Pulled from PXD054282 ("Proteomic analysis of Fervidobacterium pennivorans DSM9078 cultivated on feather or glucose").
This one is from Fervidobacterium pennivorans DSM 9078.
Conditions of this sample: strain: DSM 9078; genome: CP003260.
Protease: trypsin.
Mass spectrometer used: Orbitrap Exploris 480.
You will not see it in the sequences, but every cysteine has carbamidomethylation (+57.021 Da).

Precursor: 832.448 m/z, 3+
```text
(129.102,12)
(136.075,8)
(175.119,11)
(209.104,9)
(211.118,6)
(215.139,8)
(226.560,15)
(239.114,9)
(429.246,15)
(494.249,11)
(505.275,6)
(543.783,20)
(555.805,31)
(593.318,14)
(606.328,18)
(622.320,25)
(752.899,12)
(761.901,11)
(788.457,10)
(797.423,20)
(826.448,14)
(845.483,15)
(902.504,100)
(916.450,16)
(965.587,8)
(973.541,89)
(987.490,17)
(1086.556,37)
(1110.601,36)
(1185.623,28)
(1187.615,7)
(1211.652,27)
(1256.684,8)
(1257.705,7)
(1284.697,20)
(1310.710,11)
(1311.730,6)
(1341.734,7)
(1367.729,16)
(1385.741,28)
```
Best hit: ELTGRFPDAVVVTHAGGGLITGTAR
Estimated probability: 0.50
Alternatives: ELTGRFPDAVVVTHAGGGLLTGTAR [0.50]
I/L variants: identical fragment masses.
Explained peaks for the first candidate: 175.119: y1, 209.104: int. HA, 211.118: int. TH-CO, 215.139: a2, 239.114: int. TH, 494.249: b9++, 505.275: y5, 543.783: b10++, 555.805: y12++, 593.318: b11++, 606.328: y13++, 752.899: b14-H2O++, 761.901: b14++, 788.457: y8, 797.423: b15++, 826.448: parent-H2O+++, 845.483: y9, 902.504: y10, 916.450: b8, 973.541: y11, 987.490: b9, 1086.556: b10, 1110.601: y12, 1185.623: b11, 1211.652: y13, 1284.697: b12, 1310.710: y14, 1367.729: b13-H2O, 1385.741: b13